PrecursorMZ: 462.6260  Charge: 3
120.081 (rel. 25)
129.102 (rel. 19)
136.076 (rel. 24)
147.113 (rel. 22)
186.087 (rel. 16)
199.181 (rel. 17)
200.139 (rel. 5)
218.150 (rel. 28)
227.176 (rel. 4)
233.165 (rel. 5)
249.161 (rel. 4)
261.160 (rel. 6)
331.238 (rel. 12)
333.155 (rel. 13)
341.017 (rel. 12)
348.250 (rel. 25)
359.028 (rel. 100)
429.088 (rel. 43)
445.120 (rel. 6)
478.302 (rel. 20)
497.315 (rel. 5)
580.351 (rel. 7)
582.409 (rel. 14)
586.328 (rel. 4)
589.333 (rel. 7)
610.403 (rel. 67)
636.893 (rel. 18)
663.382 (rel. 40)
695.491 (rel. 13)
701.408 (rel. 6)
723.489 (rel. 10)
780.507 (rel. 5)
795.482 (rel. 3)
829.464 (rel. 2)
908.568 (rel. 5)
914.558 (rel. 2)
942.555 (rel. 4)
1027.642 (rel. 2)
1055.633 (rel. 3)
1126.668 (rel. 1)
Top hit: LLRLGGIGQFLAK (very high, 99%)
Mods: none; Chemical formula: C65H112N18O15; Error: +0.5 ppm; Matched intensity: 61%; Cleavages seen: 9 of 12; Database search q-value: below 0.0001; Source protein: ATP-dependent RNA helicase A (Dhx9, O70133); Residues: 809-821; Organism: Mus musculus; Observed mass: 1384.856 Da; Order not fixed by the main ion series: R3-G6
Peak annotations: 147.113 = y1, 218.150 = y2, 331.238 = y3, 478.302 = y4, 663.382 = y6, 580.351 = y11 2+, 636.893 = y12 2+, 227.176 = b2, 610.403 = b6, 723.489 = b7, 780.507 = b8, 908.568 = b9, 1055.633 = b10, 129.102 = y1-H2O, 200.139 = y2-H2O, 589.333 = y5-NH3, 199.181 = a2, 582.409 = a6, 695.491 = a7, 1027.642 = a10, 186.087 = int GQ, 233.165 = int FL-CO, 261.160 = int FL, 333.155 = int GQF, 120.081 = Imm-F

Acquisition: The sample analysed here came from Mus musculus. Recorded for this sample: material: nuclear extract; extract: GFP-trap immunoprecipitate. The peptides come from proteins digested with trypsin. Which instrument and fragmentation? Q Exactive HF-X and HCD.